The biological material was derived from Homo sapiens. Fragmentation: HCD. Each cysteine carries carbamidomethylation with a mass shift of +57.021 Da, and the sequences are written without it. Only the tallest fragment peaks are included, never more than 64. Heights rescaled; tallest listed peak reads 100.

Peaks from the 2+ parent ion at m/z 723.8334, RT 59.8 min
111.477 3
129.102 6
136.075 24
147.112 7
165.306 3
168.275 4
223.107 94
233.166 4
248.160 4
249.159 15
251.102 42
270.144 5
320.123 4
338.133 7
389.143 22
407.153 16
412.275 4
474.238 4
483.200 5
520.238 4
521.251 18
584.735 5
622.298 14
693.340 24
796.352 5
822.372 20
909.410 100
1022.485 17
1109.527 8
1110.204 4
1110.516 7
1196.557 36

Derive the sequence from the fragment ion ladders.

Since the precursor at m/z 723.8334 has charge 2+, its neutral mass is 1445.652 Da.

y ions, from the C-terminus, starting at water plus a proton (19.018):
y1 147.112: +128.094 = K
y2 248.160: +101.048 = T
y? 521.251: +273.091 = an open gap
y? 622.298: +101.047 = T
y? 693.340: +71.042 = A
y? 822.372: +129.032 = E
y? 909.410: +87.038 = S
y? 1022.485: +113.075 = L/I
y? 1109.527: +87.042 = S
y? 1196.557: +87.030 = S
MH+ minus the last y ion: 250.10 = a gap that fits S + Y (order open)

b ions in order from the N-terminus, measured from a proton (1.007):
b2 251.102: +250.095 = a gap that fits S + Y (order open)
b3 338.133: +87.031 = S

What the steps support is <250.095>SSLSEAT<273.091>TK; they leave the rest open. Any L could be I.

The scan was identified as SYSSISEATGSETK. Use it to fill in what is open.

250.095 Da is SY, whose residues add up to 250.095.
273.091 Da is GSE, whose residues add up to 273.096.
The peptide's calculated mass is 1445.652 Da.

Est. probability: 99%
Assignments:
| m/z | ion |
|---|---|
| 129.10 | y1-H2O |
| 136.08 | Y immonium |
| 147.11 | y1 |
| 223.11 | a2 |
| 248.16 | y2 |
| 251.10 | b2 |
| 320.12 | b3-H2O |
| 338.13 | b3 |
| 407.15 | b4-H2O |
| 520.24 | b5-H2O |
| 521.25 | y5 |
| 622.30 | y6 |
| 693.34 | y7 |
| 822.37 | y8 |
| 909.41 | y9 |
| 1022.49 | y10 |
| 1109.53 | y11 |
| 1196.56 | y12 |